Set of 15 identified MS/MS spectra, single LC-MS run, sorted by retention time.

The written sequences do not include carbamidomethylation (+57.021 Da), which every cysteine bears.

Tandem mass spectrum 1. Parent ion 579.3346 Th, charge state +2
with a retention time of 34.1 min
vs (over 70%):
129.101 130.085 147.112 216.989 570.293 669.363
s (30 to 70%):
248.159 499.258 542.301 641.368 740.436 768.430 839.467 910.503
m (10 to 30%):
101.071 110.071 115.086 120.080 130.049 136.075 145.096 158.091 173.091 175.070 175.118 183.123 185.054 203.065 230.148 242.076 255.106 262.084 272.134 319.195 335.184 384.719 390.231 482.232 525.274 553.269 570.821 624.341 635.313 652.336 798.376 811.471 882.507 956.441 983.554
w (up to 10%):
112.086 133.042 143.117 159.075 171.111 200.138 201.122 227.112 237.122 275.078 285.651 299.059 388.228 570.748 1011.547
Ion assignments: 147.112 -> y1; 248.159 -> y2; 319.195 -> y3; 390.231 -> y4; 272.134 -> b2; 499.258 -> b4; 570.293 -> b5; 285.651 -> b5²⁺; 669.363 -> b6; 335.184 -> b6²⁺; 768.430 -> b7; 384.719 -> b7²⁺; 839.467 -> b8; 910.503 -> b9; 1011.547 -> b10; 129.101 -> y1-H2O; 130.085 -> y1-NH3; 230.148 -> y2-H2O; 983.554 -> y10-H2O; 255.106 -> b2-NH3; 482.232 -> b4-NH3; 553.269 -> b5-NH3; 652.336 -> b6-NH3; 542.301 -> a5; 641.368 -> a6; 740.436 -> a7; 811.471 -> a8; 882.507 -> a9; 570.821 -> precursor-NH3²⁺; 143.117 -> internal AV-CO; 145.096 -> internal AT-CO; 171.111 -> internal AV; 173.091 -> internal AT; 101.071 -> immonium Q; 112.086 -> immonium R-NH3
Candidate: RDVQAVVAATK
ID confidence: 99%
Competing matches: n/a
Elemental formula: C49H88N16O16; Monoisotopic mass: 1156.6564 Da; Precursor error: -1.5 ppm; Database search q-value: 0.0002; Residues whose order the peaks leave open: R1-D2, V3-Q4

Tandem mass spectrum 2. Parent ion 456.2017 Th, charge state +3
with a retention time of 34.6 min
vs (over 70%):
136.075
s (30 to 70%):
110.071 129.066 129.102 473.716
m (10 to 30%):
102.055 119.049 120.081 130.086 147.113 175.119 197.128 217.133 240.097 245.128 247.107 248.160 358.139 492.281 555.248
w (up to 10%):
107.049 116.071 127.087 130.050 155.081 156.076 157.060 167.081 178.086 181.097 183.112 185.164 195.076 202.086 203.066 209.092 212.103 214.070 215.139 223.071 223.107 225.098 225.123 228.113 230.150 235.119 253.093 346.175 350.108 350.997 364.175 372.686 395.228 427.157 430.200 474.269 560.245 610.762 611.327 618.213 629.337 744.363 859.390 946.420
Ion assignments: 147.113 -> y1; 248.160 -> y2; 395.228 -> y3; 492.281 -> y4; 629.337 -> y5; 744.363 -> y6; 372.686 -> y6²⁺; 859.390 -> y7; 430.200 -> y7²⁺; 946.420 -> y8; 473.716 -> y8²⁺; 555.248 -> y9²⁺; 129.102 -> y1-H2O; 130.086 -> y1-NH3; 230.150 -> y2-H2O; 116.071 -> y2-NH3²⁺; 474.269 -> y4-H2O; 611.327 -> y5-H2O; 364.175 -> y6-NH3²⁺; 610.762 -> y10-NH3²⁺; 240.097 -> b2-H2O; 102.055 -> a1; 203.066 -> internal SD; 217.133 -> internal PF-CO; 225.098 -> internal DH-CO; 235.119 -> internal HP; 245.128 -> internal PF; 253.093 -> internal DH; 346.175 -> internal PFT; 110.071 -> immonium H; 120.081 -> immonium F; 136.075 -> immonium Y
Candidate: EQYSDDHPFTK
ID confidence: 99%
Competing matches: n/a
Elemental formula: C60H83N15O22; Monoisotopic mass: 1365.5837 Da; Precursor error: -0.3 ppm; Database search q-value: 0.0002; Residues whose order the peaks leave open: E1-Q2

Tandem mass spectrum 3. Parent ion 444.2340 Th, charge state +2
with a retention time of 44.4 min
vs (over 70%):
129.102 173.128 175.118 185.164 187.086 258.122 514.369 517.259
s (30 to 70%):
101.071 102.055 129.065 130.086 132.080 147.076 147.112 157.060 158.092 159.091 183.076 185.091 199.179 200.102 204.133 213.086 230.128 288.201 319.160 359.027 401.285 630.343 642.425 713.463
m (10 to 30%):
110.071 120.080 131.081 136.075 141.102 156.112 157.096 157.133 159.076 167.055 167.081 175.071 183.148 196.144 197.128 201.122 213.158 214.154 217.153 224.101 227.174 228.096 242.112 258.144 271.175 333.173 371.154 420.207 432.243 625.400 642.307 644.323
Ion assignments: 147.112 -> y1; 333.173 -> y3; 420.207 -> y4; 517.259 -> y5; 630.343 -> y6; 258.122 -> b2; 129.102 -> y1-H2O; 130.086 -> y1-NH3; 258.144 -> y2-H2O; 230.128 -> a2; 102.055 -> immonium E; 159.091 -> immonium W
Candidate: AWLPSGEK
ID confidence: 99%
Competing matches: n/a
Elemental formula: C41H62N10O12; Monoisotopic mass: 886.4549 Da; Precursor error: -1.6 ppm; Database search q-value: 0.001; Residues whose order the peaks leave open: A1-W2, G6-E7
Likely co-fragmented peptide: SSAQILLR (2+), giving 175.071 -> b2; 175.118 -> y1; 288.201 -> y2; 401.285 -> y3; 514.369 -> y4; 642.425 -> y5; 713.463 -> y6

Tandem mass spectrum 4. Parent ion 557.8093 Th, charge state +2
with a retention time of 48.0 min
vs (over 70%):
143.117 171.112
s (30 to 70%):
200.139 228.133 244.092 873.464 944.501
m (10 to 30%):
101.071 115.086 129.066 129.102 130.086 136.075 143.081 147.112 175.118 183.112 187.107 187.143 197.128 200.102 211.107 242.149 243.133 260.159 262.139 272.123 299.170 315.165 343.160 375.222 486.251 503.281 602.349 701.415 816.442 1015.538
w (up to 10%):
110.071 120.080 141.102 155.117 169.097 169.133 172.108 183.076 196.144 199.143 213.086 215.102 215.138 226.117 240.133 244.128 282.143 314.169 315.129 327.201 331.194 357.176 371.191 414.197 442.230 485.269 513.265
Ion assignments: 147.112 -> y1; 262.139 -> y2; 375.222 -> y3; 503.281 -> y4; 602.349 -> y5; 701.415 -> y6; 816.442 -> y7; 873.464 -> y8; 944.501 -> y9; 1015.538 -> y10; 171.112 -> b2; 242.149 -> b3; 299.170 -> b4; 414.197 -> b5; 513.265 -> b6; 129.102 -> y1-H2O; 130.086 -> y1-NH3; 244.128 -> y2-H2O; 485.269 -> y4-H2O; 486.251 -> y4-NH3; 143.117 -> a2; 115.086 -> internal AA-CO; 129.066 -> internal AG; 143.081 -> internal AA; 187.107 -> internal DV-CO; 199.143 -> internal VV; 200.102 -> internal AAG; 200.139 -> internal VQ-CO; 215.102 -> internal DV; 228.133 -> internal VQ; 244.092 -> internal AGD; 272.123 -> internal GDV; 314.169 -> internal DVV; 315.129 -> internal AAGD; 327.201 -> internal VVQ; 343.160 -> internal AGDV; 357.176 -> internal QID; 371.191 -> internal GDVV; 442.230 -> internal DVVQ; 101.071 -> immonium Q
Candidate: VAAGDVVQIDK
ID confidence: 99%
Competing matches: n/a
Elemental formula: C48H83N13O17; Monoisotopic mass: 1113.6030 Da; Precursor error: +0.9 ppm; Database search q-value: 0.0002; Residues whose order the peaks leave open: none

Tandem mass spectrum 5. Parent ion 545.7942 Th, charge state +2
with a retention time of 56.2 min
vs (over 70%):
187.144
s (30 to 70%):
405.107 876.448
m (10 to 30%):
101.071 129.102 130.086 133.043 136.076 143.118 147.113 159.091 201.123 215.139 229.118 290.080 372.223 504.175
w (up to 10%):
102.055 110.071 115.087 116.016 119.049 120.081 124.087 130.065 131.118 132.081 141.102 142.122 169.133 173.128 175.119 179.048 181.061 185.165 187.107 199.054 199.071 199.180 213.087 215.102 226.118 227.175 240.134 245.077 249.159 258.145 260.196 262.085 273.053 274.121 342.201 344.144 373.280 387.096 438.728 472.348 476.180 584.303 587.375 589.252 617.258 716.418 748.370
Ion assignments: 147.113 -> y1; 260.196 -> y2; 373.280 -> y3; 472.348 -> y4; 587.375 -> y5; 716.418 -> y6; 876.448 -> y7; 438.728 -> y7²⁺; 215.139 -> b2; 129.102 -> y1-H2O; 130.086 -> y1-NH3; 187.144 -> a2; 344.144 -> internal EDV; 387.096 -> internal CED-H2O; 405.107 -> internal CED; 504.175 -> internal CEDV; 102.055 -> immonium E; 133.043 -> immonium C(cam)
Candidate: TLCEDVIIK
ID confidence: 99%
Competing matches: n/a
Elemental formula: C47H83N11O16S; Monoisotopic mass: 1089.5740 Da; Precursor error: -0.1 ppm; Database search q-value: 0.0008; Residues whose order the peaks leave open: T1-L2

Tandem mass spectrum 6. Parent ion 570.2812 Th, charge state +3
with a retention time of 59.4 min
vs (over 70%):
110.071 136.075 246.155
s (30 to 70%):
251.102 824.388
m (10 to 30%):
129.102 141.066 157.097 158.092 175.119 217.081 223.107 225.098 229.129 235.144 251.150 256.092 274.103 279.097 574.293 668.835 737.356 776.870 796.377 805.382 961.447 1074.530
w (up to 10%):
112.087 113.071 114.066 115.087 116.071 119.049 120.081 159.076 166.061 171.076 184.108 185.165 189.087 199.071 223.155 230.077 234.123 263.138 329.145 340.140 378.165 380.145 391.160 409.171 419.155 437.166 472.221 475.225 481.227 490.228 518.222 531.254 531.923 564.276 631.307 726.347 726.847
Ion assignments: 175.119 -> y1; 246.155 -> y2; 475.225 -> y4; 574.293 -> y5; 737.356 -> y6; 824.388 -> y7; 961.447 -> y8; 481.227 -> y8²⁺; 1074.530 -> y9; 668.835 -> y11²⁺; 726.347 -> y12²⁺; 776.870 -> y13²⁺; 805.382 -> y14²⁺; 157.097 -> b2; 158.092 -> y1-NH3; 229.129 -> y2-NH3; 472.221 -> y8-H2O²⁺; 796.377 -> y14-H2O²⁺; 518.222 -> b5-H2O; 129.102 -> a2; 564.276 -> precursor-H2O³⁺; 141.066 -> internal GT-H2O; 159.076 -> internal GT; 189.087 -> internal TD-CO; 199.071 -> internal TD-H2O; 217.081 -> internal TD; 223.107 -> internal SY-CO; 223.155 -> internal LH-CO; 225.098 -> internal HS; 230.077 -> internal ND; 235.144 -> internal YV-CO; 251.102 -> internal SY; 251.150 -> internal LH; 256.092 -> internal GTD-H2O; 263.138 -> internal YV; 274.103 -> internal GTD; 279.097 -> internal DY; 329.145 -> internal VND; 378.165 -> internal DYV; 380.145 -> internal TDY; 437.166 -> internal GTDY; 110.071 -> immonium H; 112.087 -> immonium R-NH3; 136.075 -> immonium Y; 726.847 -> y12²⁺+i
Candidate: VGTDYVLHSYVNDAR
ID confidence: 99%
Competing matches: n/a
Elemental formula: C75H113N21O25; Monoisotopic mass: 1707.8216 Da; Precursor error: +0.1 ppm; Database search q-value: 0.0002; Residues whose order the peaks leave open: Y5-V6, N12-D13

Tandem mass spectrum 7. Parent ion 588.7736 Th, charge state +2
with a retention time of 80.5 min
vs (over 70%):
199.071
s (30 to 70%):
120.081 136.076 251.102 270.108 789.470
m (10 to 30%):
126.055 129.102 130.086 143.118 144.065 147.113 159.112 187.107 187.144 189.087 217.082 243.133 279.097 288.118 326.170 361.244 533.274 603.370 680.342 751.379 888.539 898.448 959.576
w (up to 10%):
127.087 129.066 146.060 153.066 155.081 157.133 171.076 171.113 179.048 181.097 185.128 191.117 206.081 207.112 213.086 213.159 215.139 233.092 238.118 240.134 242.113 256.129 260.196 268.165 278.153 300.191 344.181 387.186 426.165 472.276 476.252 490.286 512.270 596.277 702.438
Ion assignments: 147.113 -> y1; 278.153 -> y2; 476.252 -> y4; 533.274 -> y5; 680.342 -> y6; 751.379 -> y7; 898.448 -> y8; 279.097 -> b2; 426.165 -> b3; 129.102 -> y1-H2O; 130.086 -> y1-NH3; 251.102 -> a2; 238.118 -> internal GPT-H2O; 256.129 -> internal GPT; 120.081 -> immonium F; 136.076 -> immonium Y
Candidate: DYFAFGPTMK
ID confidence: 99%
Competing matches: n/a
Elemental formula: C56H77N11O15S; Monoisotopic mass: 1175.5321 Da; Precursor error: +0.4 ppm; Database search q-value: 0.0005; Residues whose order the peaks leave open: D1-Y2, P7-T8
Likely co-fragmented peptide: DTAVSVLETLK (2+), giving 217.082 -> b2; 260.196 -> y2; 288.118 -> b3; 361.244 -> y3; 387.186 -> b4; 490.286 -> y4; 603.370 -> y5; 702.438 -> y6; 789.470 -> y7; 888.539 -> y8; 959.576 -> y9

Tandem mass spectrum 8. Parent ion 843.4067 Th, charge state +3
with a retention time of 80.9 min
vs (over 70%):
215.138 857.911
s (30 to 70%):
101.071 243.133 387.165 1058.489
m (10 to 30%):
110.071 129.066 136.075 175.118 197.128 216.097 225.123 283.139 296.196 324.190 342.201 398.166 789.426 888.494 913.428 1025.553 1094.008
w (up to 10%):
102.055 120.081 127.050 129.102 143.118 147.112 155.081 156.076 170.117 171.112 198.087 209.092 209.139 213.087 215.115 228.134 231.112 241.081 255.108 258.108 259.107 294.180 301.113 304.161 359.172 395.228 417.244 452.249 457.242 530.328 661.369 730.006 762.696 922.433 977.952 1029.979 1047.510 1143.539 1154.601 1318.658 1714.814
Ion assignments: 175.118 -> y1; 304.161 -> y2; 417.244 -> y3; 530.328 -> y4; 661.369 -> y5; 789.426 -> y6; 888.494 -> y7; 1025.553 -> y8; 1154.601 -> y9; 1714.814 -> y14; 857.911 -> y14²⁺; 922.433 -> y15²⁺; 1029.979 -> y17²⁺; 1058.489 -> y18²⁺; 1094.008 -> y19²⁺; 1143.539 -> y20²⁺; 762.696 -> y20³⁺; 243.133 -> b2; 342.201 -> b3; 913.428 -> y15-H2O²⁺; 977.952 -> y16-NH3²⁺; 225.123 -> b2-H2O; 324.190 -> b3-H2O; 395.228 -> b4-H2O; 452.249 -> b5-H2O; 102.055 -> a1; 215.138 -> a2; 129.066 -> internal AG; 143.118 -> internal VA-CO; 155.081 -> internal PG; 171.112 -> internal VA; 198.087 -> internal SQ-H2O; 216.097 -> internal SQ; 228.134 -> internal VQ; 258.108 -> internal QE; 283.139 -> internal PGQ; 301.113 -> internal GQD; 359.172 -> internal VQM; 398.166 -> internal PGQD; 101.071 -> immonium Q; 110.071 -> immonium H; 136.075 -> immonium Y
Candidate: ELVAGSQEPGQDYEHVQMLIER
ID confidence: 99%
Competing matches: n/a
Elemental formula: C108H170N30O38S; Monoisotopic mass: 2527.2013 Da; Precursor error: -1.2 ppm; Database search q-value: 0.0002; Residues whose order the peaks leave open: E1-L2, S6-Q7, P9-Y13

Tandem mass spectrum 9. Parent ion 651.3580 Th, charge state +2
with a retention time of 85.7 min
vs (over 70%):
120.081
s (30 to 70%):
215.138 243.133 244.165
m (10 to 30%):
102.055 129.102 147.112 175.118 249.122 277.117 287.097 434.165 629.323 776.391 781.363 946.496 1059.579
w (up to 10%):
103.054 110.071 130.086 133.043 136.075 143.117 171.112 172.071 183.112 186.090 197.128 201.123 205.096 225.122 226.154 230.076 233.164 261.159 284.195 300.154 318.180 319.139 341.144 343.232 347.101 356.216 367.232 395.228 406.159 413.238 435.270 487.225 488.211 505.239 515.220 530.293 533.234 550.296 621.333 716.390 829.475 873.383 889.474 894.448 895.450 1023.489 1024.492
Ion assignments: 147.112 -> y1; 244.165 -> y2; 343.232 -> y3; 629.323 -> y6; 776.391 -> y7; 889.474 -> y8; 946.496 -> y9; 1059.579 -> y10; 530.293 -> y10²⁺; 243.133 -> b2; 356.216 -> b3; 413.238 -> b4; 129.102 -> y1-H2O; 130.086 -> y1-NH3; 226.154 -> y2-H2O; 225.122 -> b2-H2O; 395.228 -> b4-H2O; 215.138 -> a2; 143.117 -> internal IG-CO; 171.112 -> internal IG; 172.071 -> internal GN; 197.128 -> internal VP; 205.096 -> internal FG; 230.076 -> internal ND; 233.164 -> internal LF-CO; 261.159 -> internal LF; 284.195 -> internal IGL; 287.097 -> internal GND; 300.154 -> internal EIG; 318.180 -> internal GLF; 319.139 -> internal FGN; 434.165 -> internal FGND; 102.055 -> immonium E; 120.081 -> immonium F
Candidate: IEIGLFGNDVPK
ID confidence: 99%
Competing matches: n/a
Elemental formula: C60H96N14O18; Monoisotopic mass: 1300.7027 Da; Precursor error: -1.0 ppm; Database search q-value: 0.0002; Residues whose order the peaks leave open: I1-E2, G7-D9

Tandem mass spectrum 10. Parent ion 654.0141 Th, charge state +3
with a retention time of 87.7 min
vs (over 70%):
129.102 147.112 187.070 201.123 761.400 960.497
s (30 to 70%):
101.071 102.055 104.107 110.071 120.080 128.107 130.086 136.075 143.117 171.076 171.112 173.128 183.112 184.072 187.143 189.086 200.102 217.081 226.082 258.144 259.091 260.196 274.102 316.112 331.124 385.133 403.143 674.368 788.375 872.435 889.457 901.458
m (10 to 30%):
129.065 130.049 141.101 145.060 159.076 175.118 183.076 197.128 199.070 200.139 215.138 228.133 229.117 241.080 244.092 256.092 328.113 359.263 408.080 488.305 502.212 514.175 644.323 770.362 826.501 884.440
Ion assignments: 147.112 -> y1; 260.196 -> y2; 359.263 -> y3; 488.305 -> y4; 674.368 -> y6; 761.400 -> y7; 889.457 -> y8; 960.497 -> y9; 201.123 -> b2; 644.323 -> b6; 788.375 -> b8; 901.458 -> b9; 129.102 -> y1-H2O; 130.086 -> y1-NH3; 872.435 -> y8-NH3; 183.112 -> b2-H2O; 770.362 -> b8-H2O; 173.128 -> a2; 256.092 -> internal SGE-H2O; 258.144 -> internal ISG; 274.102 -> internal SGE; 316.112 -> internal GEE; 331.124 -> internal SEN; 403.143 -> internal SGEE; 101.071 -> immonium Q; 102.055 -> immonium E
Candidate: VTSENISGLVAQSGEEVLK
ID confidence: 99%
Competing matches: n/a
Elemental formula: C83H142N22O32; Monoisotopic mass: 1959.0161 Da; Precursor error: +2.3 ppm; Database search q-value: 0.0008; Residues whose order the peaks leave open: V1-T2, S3-I6, S7-G8, G14-E15

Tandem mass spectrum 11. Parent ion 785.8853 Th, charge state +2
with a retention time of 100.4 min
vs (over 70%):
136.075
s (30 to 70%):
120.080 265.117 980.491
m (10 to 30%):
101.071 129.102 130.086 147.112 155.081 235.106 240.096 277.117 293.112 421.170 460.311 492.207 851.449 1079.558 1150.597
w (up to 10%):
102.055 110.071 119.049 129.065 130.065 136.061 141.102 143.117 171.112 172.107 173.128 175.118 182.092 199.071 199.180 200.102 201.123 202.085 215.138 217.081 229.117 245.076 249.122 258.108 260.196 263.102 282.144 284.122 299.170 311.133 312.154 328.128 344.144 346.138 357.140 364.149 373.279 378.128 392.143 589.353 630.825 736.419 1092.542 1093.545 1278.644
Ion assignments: 147.112 -> y1; 260.196 -> y2; 373.279 -> y3; 460.311 -> y4; 589.353 -> y5; 736.419 -> y6; 851.449 -> y7; 980.491 -> y8; 1079.558 -> y9; 1150.597 -> y10; 1278.644 -> y11; 293.112 -> b2; 421.170 -> b3; 492.207 -> b4; 129.102 -> y1-H2O; 130.086 -> y1-NH3; 630.825 -> y11-H2O²⁺; 265.117 -> a2; 143.117 -> internal AV-CO; 171.112 -> internal AV; 172.107 -> internal QA-CO; 173.128 -> internal SL-CO; 199.071 -> internal ES-H2O; 200.102 -> internal QA; 201.123 -> internal SL; 217.081 -> internal ES; 229.117 -> internal VE; 235.106 -> internal DF-CO; 240.096 -> internal EQ-H2O; 245.076 -> internal ED; 249.122 -> internal FE-CO; 258.108 -> internal EQ; 263.102 -> internal DF; 277.117 -> internal FE; 299.170 -> internal QAV; 344.144 -> internal VED; 346.138 -> internal FES-H2O; 364.149 -> internal FES; 392.143 -> internal EDF; 101.071 -> immonium Q; 102.055 -> immonium E; 120.080 -> immonium F; 136.075 -> immonium Y
Candidate: YEQAVEDFESLLK
ID confidence: 99%
Competing matches: n/a
Elemental formula: C71H107N15O25; Monoisotopic mass: 1569.7563 Da; Precursor error: -0.1 ppm; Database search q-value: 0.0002; Residues whose order the peaks leave open: Y1-E2

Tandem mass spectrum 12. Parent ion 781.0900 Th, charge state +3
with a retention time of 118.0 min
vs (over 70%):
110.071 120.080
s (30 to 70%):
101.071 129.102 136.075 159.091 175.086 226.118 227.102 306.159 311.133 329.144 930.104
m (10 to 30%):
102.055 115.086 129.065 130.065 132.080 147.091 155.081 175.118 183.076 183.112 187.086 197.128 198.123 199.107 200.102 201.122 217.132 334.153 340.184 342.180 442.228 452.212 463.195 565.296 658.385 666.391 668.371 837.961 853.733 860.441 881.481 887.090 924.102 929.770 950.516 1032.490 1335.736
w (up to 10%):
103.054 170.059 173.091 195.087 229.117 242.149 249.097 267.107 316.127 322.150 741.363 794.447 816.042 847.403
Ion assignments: 666.391 -> y6; 794.447 -> y8; 881.481 -> y9; 1335.736 -> y13; 668.371 -> y13²⁺; 837.961 -> y16²⁺; 950.516 -> y18²⁺; 329.144 -> b3; 442.228 -> b4; 129.102 -> y1-H2O; 183.076 -> b2-H2O; 311.133 -> b3-H2O; 102.055 -> a1; 173.091 -> a2; 226.118 -> internal GAP; 322.150 -> internal PSH; 340.184 -> internal PEI; 342.180 -> internal PPF; 452.212 -> internal PQPE; 565.296 -> internal PQPEI; 101.071 -> immonium Q; 110.071 -> immonium H; 120.080 -> immonium F
Candidate: EAQLPQPEIPPFLSGAPSHVVK
ID confidence: 90%
Competing matches: n/a
Elemental formula: C108H169N27O31; Monoisotopic mass: 2340.2478 Da; Precursor error: +0.2 ppm; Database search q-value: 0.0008; Residues whose order the peaks leave open: E1-Q3, P5-Q6, P7-I9, P10-L13, G15-A16, P17-K22

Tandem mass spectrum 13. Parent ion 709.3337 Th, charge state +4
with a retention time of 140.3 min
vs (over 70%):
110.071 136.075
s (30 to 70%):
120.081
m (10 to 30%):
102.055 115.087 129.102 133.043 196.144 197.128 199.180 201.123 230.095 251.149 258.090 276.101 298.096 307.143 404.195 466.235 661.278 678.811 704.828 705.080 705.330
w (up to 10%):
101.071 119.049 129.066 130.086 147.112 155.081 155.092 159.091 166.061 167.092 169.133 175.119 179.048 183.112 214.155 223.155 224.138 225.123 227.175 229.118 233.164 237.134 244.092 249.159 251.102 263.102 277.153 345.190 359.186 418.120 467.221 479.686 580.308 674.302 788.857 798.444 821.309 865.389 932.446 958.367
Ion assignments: 147.112 -> y1; 307.143 -> y2; 404.195 -> y3; 661.278 -> y5; 821.309 -> y6; 958.367 -> y7; 479.686 -> y7²⁺; 674.302 -> y10²⁺; 129.102 -> y1-H2O; 130.086 -> y1-NH3; 224.138 -> b2-H2O; 225.123 -> b2-NH3; 467.221 -> b4-H2O; 580.308 -> b5-H2O; 359.186 -> b6-H2O²⁺; 932.446 -> b8-NH3; 466.235 -> b8-H2O²⁺; 678.811 -> b11-H2O²⁺; 101.071 -> a1; 214.155 -> a2; 704.828 -> precursor-H2O⁴⁺; 705.080 -> precursor-NH3⁴⁺; 199.180 -> internal LI-CO; 201.123 -> internal DL-CO; 223.155 -> internal LH-CO; 227.175 -> internal LI; 229.118 -> internal DL; 230.095 -> internal CP-CO; 237.134 -> internal HV; 244.092 -> internal EN; 249.159 -> internal LY-CO; 251.149 -> internal LH; 258.090 -> internal CP; 263.102 -> internal FD; 277.153 -> internal LY; 298.096 -> internal HC; 418.120 -> internal CPC; 102.055 -> immonium E; 110.071 -> immonium H; 120.081 -> immonium F; 133.043 -> immonium C(cam); 136.075 -> immonium Y; 705.330 -> precursor-NH3⁴⁺+i
Candidate: QLENLHVDYFDLYLIHCPCPCK
ID confidence: 90%
Competing matches: n/a
Elemental formula: C127H188N32O36S3; Monoisotopic mass: 2833.3026 Da; Precursor error: +1.1 ppm; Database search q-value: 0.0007; Residues whose order the peaks leave open: Q1-L12, Y13-I15, P18-C19

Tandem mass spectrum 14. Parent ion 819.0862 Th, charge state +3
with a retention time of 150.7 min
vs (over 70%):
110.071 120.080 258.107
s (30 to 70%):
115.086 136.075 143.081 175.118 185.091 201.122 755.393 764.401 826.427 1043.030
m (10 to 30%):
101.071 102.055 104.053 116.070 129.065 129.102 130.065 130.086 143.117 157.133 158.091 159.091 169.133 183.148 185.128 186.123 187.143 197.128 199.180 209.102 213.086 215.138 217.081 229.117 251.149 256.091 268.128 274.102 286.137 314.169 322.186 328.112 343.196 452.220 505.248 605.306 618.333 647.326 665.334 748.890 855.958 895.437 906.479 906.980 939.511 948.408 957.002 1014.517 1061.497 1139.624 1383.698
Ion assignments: 175.118 -> y1; 505.248 -> y4; 618.333 -> y5; 755.393 -> y6; 826.427 -> y7; 939.511 -> y8; 1139.624 -> y10; 1383.698 -> y12; 748.890 -> y13²⁺; 855.958 -> y15²⁺; 906.479 -> y16²⁺; 957.002 -> y17²⁺; 1014.517 -> y18²⁺; 1043.030 -> y19²⁺; 143.081 -> b2; 258.107 -> b3; 158.091 -> y1-NH3; 115.086 -> a2; 157.133 -> internal IA-CO; 185.128 -> internal IA; 187.143 -> internal TL-CO; 197.128 -> internal TL-H2O; 201.122 -> internal TV; 209.102 -> internal AH; 215.138 -> internal TL; 217.081 -> internal DT; 229.117 -> internal DL; 251.149 -> internal HL; 256.091 -> internal GDT-H2O; 274.102 -> internal GDT; 286.137 -> internal DLG; 322.186 -> internal IAH; 102.055 -> immonium E; 110.071 -> immonium H; 159.091 -> immonium W; 906.980 -> y16²⁺+i
Candidate: AADLGDTTTLIDETVIAHLWSGR
ID confidence: 99%
Competing matches: n/a
Elemental formula: C107H171N29O37; Monoisotopic mass: 2454.2391 Da; Precursor error: -0.9 ppm; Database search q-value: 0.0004; Residues whose order the peaks leave open: T9-L10, D12-E13, T14-V15, W20-G22

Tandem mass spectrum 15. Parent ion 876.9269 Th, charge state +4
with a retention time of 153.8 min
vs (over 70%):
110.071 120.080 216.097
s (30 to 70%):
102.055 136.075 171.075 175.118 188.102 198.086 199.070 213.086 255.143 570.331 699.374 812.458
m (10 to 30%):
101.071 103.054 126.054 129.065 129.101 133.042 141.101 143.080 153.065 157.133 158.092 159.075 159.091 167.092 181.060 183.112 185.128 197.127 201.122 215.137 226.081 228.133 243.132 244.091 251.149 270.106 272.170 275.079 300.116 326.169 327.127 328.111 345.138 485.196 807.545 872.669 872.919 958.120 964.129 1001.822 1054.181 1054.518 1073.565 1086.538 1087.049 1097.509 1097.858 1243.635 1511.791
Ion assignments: 175.118 -> y1; 272.170 -> y2; 570.331 -> y5; 699.374 -> y6; 812.458 -> y7; 1073.565 -> y9; 1243.635 -> y22²⁺; 1054.181 -> y28³⁺; 216.097 -> b2; 345.138 -> b3; 158.092 -> y1-NH3; 255.143 -> y2-NH3; 198.086 -> b2-H2O; 199.070 -> b2-NH3; 327.127 -> b3-H2O; 328.111 -> b3-NH3; 485.196 -> b5-H2O; 188.102 -> a2; 872.669 -> precursor-NH3⁴⁺; 157.133 -> internal AL-CO; 159.075 -> internal SA; 183.112 -> internal SL-H2O; 185.128 -> internal AL; 201.122 -> internal SL; 213.086 -> internal PD; 215.137 -> internal LE-CO; 226.081 -> internal EN-H2O; 228.133 -> internal LN; 243.132 -> internal LE; 244.091 -> internal EN; 251.149 -> internal HL; 275.079 -> internal NC; 326.169 -> internal PDL; 102.055 -> immonium E; 110.071 -> immonium H; 120.080 -> immonium F; 133.042 -> immonium C(cam); 872.919 -> precursor-NH3⁴⁺+i; 1054.518 -> y28³⁺+i
Candidate: NTESALENCNSLSEGHLHPDLLNFLEANLPR
ID confidence: 90%
Competing matches: n/a
Elemental formula: C149H234N44O52S; Monoisotopic mass: 3503.6739 Da; Precursor error: +1.3 ppm; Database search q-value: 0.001; Residues whose order the peaks leave open: N1-T2, S4-C9, N10-L22, N23-F24, A27-L29

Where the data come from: Sample organism: Brugia malayi. Proteins were subjected to digestion with trypsin. Instrument: Q Exactive (fragmentation by HCD).